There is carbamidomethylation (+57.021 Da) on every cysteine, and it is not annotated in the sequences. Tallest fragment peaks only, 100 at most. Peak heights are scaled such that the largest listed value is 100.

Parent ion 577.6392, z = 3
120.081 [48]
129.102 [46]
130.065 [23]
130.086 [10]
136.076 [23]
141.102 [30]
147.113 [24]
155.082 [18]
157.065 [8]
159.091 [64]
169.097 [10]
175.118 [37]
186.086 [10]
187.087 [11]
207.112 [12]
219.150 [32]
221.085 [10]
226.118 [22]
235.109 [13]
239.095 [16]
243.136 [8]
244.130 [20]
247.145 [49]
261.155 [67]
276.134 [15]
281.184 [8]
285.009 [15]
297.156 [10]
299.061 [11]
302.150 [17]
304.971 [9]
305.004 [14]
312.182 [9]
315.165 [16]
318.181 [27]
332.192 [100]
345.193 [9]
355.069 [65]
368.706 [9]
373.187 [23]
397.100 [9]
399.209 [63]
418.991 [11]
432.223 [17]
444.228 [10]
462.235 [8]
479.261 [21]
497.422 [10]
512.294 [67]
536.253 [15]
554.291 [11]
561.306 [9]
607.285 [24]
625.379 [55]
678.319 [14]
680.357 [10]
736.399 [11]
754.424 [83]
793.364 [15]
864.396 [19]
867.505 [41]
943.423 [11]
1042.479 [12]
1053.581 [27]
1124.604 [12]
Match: APGFAYAWLELISHR
Assignment confidence: 0.98
Calculated mass: 1729.8940 Da
Precursor mass error: +1.0 ppm
Backbone bonds with an ion: 13 of 14
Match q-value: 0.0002
Peak labels:
175.118 y1
312.182 y2
399.209 y3
512.294 y4
625.379 y5
754.424 y6
867.505 y7
1053.581 y8
169.097 b2
226.118 b3
373.187 b4
444.228 b5
607.285 b6
678.319 b7
864.396 b8
368.706 y6-H2O^2
141.102 a2
345.193 a4
155.082 internal-PG
207.112 internal-AY-CO
235.109 internal-AY
243.136 internal-LE
276.134 internal-GFA
302.150 internal-PGF
536.253 internal-PGFAY
120.081 imm. F
136.076 imm. Y
159.091 imm. W

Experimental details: Digestion of the proteins employed trypsin. MS instrument: Q Exactive HF-X | fragmentation: HCD.